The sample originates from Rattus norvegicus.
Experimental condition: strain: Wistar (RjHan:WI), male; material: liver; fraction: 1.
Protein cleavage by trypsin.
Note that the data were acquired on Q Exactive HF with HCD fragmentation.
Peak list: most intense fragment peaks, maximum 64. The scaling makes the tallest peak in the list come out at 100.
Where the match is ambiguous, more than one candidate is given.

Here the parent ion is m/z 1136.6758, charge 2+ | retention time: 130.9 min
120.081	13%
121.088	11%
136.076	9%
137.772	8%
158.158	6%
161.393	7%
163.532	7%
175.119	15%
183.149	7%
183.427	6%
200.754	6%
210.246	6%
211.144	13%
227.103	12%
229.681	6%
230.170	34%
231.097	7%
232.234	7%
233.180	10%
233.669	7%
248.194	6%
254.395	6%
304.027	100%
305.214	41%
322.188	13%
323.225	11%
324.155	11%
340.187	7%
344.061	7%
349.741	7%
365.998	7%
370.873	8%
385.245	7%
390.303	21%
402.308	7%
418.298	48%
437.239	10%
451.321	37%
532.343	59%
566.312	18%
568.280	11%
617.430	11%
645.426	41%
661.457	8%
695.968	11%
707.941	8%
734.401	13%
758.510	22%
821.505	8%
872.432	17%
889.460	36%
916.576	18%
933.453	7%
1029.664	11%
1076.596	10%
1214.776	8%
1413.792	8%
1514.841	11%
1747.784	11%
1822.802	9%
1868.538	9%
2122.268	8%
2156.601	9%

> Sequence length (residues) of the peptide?
17 residues in total.

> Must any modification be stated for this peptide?
Yes: a TMTpro tag on the N-terminus.

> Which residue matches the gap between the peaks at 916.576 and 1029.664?
With a residue mass of 113.084, leucine or isoleucine (L/I) matches the gap of 113.088.

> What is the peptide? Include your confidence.
[TMTpro]-LNLLTGLLQLPPELMFR (prob. 99%)

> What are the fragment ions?
532.34: b2, 418.30: b1, 645.43: b3, 305.21: cleaved tag, 889.46: y7, 758.51: b4, 390.30: a1, 566.31: y4, 916.58: b6, 872.43: y7-17, 175.12: y1, 120.08: immonium F, 322.19: y2, 568.28: internal PPELM, 1514.84: y13, 324.16: internal PPE, 1029.66: b7, 617.43: a3, 437.24: internal LPPE, 1413.79: y12, 385.25: internal LLTG, 340.19: internal PEL

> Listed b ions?
b1, b2, b3, b4, b6 and b7.

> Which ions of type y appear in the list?
y1, y2, y4, y7, y12 and y13.

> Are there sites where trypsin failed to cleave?
No missed sites.